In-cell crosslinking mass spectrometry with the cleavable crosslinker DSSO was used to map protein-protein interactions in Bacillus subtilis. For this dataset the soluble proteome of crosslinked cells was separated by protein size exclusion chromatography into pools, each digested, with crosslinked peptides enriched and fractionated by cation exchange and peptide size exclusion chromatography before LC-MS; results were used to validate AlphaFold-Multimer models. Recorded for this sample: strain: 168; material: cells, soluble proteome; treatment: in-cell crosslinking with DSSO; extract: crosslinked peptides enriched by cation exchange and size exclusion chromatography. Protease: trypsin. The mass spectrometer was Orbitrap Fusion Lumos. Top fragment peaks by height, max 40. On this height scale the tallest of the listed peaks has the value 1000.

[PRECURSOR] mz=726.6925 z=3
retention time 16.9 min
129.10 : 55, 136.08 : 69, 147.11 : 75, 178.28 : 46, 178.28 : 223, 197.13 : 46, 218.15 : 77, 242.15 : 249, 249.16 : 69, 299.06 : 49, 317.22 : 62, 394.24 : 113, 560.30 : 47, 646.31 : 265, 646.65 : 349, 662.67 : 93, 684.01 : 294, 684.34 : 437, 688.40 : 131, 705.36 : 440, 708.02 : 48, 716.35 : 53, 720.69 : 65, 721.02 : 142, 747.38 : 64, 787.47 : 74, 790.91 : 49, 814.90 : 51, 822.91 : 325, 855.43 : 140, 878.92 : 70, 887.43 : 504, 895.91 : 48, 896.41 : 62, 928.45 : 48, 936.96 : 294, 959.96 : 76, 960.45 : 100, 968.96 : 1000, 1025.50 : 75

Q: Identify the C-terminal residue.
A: Lysine, i.e. K.

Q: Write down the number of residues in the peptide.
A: It has 20 residues.

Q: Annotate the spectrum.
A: y(17)^2 (968.96), y(16)^2 (887.43), p-CH4SO^3 (705.36), y(18)^3 M+1 (684.34), y(17)^3 M+1 (646.65), y(15)^2 (822.91), y(18)^3 (684.01), y(17)-CH4SO^2 (936.96), y(17)^3 (646.31), b(3) (242.15), p-NH3^3 (721.02), y(16)-CH4SO^2 (855.43), y(6) (688.40), y(7)^2 (394.24), y(17)-NH3^2 (960.45), y(2) (218.15), y(17)-H2O^2 (959.96), y(1) (147.11), y(18)^2 (1025.50), y(7) (787.47), y(16)-NH3^2 (878.92), imm Y (136.08), p-H2O^3 (720.69), b(7) (747.38), y(3) (317.22), y(1)-H2O (129.10), y(13)^2 (716.35), y(15)-CH4SO^2 (790.91), y(5) (560.30)

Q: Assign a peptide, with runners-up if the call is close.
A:
1. GAIYEGRPNGM[Oxidation]NDVKNEVAK 99%